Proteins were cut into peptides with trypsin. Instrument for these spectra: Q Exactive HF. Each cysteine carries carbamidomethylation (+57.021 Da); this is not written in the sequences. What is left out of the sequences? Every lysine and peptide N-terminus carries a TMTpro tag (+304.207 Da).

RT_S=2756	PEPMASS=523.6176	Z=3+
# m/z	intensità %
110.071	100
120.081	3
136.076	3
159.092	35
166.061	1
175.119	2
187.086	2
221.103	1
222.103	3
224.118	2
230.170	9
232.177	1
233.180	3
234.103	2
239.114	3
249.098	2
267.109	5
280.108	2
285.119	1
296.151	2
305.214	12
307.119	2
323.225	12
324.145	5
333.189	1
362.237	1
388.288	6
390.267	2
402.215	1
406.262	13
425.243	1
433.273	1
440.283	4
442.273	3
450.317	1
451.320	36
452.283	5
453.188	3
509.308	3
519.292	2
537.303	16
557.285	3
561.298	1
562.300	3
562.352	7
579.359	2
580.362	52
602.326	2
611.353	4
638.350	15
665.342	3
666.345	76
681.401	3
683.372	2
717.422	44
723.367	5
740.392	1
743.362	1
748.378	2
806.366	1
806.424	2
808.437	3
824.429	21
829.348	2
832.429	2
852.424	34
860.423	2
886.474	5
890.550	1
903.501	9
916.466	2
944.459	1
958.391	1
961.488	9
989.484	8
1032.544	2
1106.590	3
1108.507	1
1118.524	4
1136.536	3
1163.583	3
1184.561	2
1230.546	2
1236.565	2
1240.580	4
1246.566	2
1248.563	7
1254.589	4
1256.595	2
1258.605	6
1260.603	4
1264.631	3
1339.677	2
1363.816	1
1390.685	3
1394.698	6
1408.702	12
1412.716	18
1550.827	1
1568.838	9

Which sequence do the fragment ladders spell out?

The precursor sits at m/z 523.6176 with charge 3+, so the neutral mass is 1567.831 Da.

y ions, from the C-terminus, starting at water plus a proton (19.018):
y1 451.320: +432.302 = K(+304.21)
y2 580.362: +129.042 = E
y3 717.422: +137.060 = H
y4 903.501: +186.079 = W
y5 1032.544: +129.043 = E
y6 1163.583: +131.039 = M
From: last y ion; to: whole peptide (MH+); difference: 405.26 = T with the terminal +304.21

b series from the N-terminal end, starting value H+ (1.007):
b1 406.262: +405.255 = T with the terminal +304.21
b2 537.303: +131.041 = M
b3 666.345: +129.042 = E
b4 852.424: +186.079 = W
b5 989.484: +137.060 = H
b6 1118.524: +129.040 = E
MH+ minus water minus the last b ion: 432.30 = K(+304.21)

Peptide match TMEWHEK; calc. mass 1567.831 Da.

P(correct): 0.99
Fragment annotation: 110.07 -> imm H; 159.09 -> imm W; 239.11 -> internal-HE-CO; 249.10 -> internal-HE-H2O; 267.11 -> internal-HE; 296.15 -> internal-WH-CO; 305.21 -> intact tag; 324.15 -> internal-WH; 406.26 -> b1; 451.32 -> y1; 453.19 -> internal-EWH; 509.31 -> a2; 519.29 -> b2-H2O; 537.30 -> b2; 562.35 -> y2-H2O; 580.36 -> y2; 638.35 -> a3; 666.35 -> b3; 717.42 -> y3; 824.43 -> a4; 852.42 -> b4; 886.47 -> y4-NH3; 903.50 -> y4; 961.49 -> a5; 989.48 -> b5; 1032.54 -> y5; 1118.52 -> b6; 1163.58 -> y6; 1568.84 -> precursor